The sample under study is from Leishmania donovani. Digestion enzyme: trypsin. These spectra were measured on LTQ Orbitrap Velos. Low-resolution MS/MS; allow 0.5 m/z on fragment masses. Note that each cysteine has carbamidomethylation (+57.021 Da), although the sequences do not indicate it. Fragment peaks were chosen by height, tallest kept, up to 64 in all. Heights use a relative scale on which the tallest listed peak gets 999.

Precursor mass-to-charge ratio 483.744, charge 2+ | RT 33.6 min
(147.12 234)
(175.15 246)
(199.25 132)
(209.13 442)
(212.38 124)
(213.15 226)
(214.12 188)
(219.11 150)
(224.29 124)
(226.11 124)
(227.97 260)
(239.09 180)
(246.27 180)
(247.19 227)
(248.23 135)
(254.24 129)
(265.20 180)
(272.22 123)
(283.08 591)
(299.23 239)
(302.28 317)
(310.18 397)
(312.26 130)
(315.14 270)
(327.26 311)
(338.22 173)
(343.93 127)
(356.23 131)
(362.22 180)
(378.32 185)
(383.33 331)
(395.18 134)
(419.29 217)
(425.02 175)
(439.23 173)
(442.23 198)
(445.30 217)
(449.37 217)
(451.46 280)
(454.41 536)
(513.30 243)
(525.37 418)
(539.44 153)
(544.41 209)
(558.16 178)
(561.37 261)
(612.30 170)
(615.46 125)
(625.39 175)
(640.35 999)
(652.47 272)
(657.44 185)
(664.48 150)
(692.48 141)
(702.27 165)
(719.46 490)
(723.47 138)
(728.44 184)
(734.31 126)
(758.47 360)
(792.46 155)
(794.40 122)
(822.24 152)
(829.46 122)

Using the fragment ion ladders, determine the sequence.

The precursor at m/z 483.744, charge 2+, has a neutral mass of 965.473 Da.

The y series is read from the C-terminus and starts from water plus a proton (19.018):
y1 175.15: +156.13 = R
y2 312.26: +137.11 = H
y3 383.33: +71.07 = A
y4 454.41: +71.08 = A
y5 525.37: +70.96 = A
y6 640.35: +114.98 = D
Taking the last y ion from MH+ leaves 326.13 = a gap consistent with Y + Y

b-ion ladder, read starting at the N-terminus, from a single proton (1.007):
b? 327.26: +326.25 = a gap consistent with Y + Y
b? 442.23: +114.97 = D
b? 513.30: +71.07 = A
b? 792.46: +279.16 = residues not identified by this step
Delta (MH+ - H2O - last b): 156.01 = R

The steps fix (326.25 Da)DAAAHR, where a mass stands for residues that they leave open.

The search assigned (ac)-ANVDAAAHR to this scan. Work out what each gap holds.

The gap of 326.25 is (ac)-ANV, calculated 326.159.
Its calculated mass is 965.468 Da, and the precursor gives 965.473.

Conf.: firm, 99%
Peak assignments: 175.15 = y1; 299.23 = a3; 310.18 = b3-NH3; 312.26 = y2; 327.26 = b3; 383.33 = y3; 442.23 = b4; 454.41 = y4; 513.30 = b5; 525.37 = y5; 640.35 = y6; 792.46 = b8